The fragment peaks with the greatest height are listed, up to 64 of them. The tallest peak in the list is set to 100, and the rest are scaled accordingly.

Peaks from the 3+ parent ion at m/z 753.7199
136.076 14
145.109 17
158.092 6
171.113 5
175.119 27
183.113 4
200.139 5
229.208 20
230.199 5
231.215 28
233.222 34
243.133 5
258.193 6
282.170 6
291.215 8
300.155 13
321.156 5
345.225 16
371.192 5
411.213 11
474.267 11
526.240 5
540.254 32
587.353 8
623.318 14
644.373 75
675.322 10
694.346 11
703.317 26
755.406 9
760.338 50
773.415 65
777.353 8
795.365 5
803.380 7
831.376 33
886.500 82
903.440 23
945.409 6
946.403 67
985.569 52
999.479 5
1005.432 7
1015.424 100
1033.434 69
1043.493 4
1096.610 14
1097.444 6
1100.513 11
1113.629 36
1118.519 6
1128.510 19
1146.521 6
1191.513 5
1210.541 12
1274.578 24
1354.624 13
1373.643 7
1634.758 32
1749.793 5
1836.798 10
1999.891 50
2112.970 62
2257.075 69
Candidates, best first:
#1 (+144.10)-HEEYGADSIQVLEGLEAVR (0.99)
Modifications: an iTRAQ 4-plex tag on the N-terminus
Chemical formula: C95[13C]3H155N26[15N]O34
Theoretical neutral mass: 2258.1301 Da
Mass error: +3.4 ppm
Matched intensity: 66%
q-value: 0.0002
Protein match: DNA gyrase subunit B (gyrB, Q5F5Z6)
Species: Neisseria gonorrhoeae
Precursor neutral mass: 2258.138 Da
Residues the ladder does not order: A17-V18
Peak assignments: 1015.424 is b8-H2O | 886.500 is y8 | 644.373 is y6 | 1033.434 is b8 | 946.403 is b7 | 773.415 is y7 | 985.569 is y9 | 760.338 is b5 | 1113.629 is y10 | 831.376 is b6 | 540.254 is b3 | 175.119 is y1 | 703.317 is b4 | 1274.578 is b10 | 1128.510 is b9-H2O | 145.109 is cleaved tag | 345.225 is y3 | 136.076 is Imm-Y | 1096.610 is y10-NH3 | 300.155 is int LEG | 411.213 is b2 | 474.267 is y4 | 675.322 is a4 | 755.406 is y7-H2O | 587.353 is y5 | 1373.643 is b11 | 803.380 is a6 | 1146.521 is b9 | 1118.519 is a9 | 282.170 is b1 | 158.092 is y1-NH3 | 243.133 is int LE | 371.192 is int GLEA | 171.113 is int GL

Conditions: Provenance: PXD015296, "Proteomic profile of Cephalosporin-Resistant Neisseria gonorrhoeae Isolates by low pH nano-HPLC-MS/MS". Sample: Neisseria gonorrhoeae. Digest: trypsin. Instrument = Q Exactive.